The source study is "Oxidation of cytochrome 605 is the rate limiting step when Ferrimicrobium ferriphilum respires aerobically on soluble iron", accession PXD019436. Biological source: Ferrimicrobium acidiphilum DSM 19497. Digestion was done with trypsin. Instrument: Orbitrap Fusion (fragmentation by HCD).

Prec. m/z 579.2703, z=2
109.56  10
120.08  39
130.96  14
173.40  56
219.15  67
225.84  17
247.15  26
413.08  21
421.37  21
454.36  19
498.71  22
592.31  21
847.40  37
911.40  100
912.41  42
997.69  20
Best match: FVGDM(+15.99)AAGVM(+15.99)K (uncertain, 60%)
Ion assignments:
y_6	592.31
y_9 +GDM(+15.99)	911.40
b_2 +FV	247.15
y_9-CH4SO	847.40
a_2	219.15
imm(F)	120.08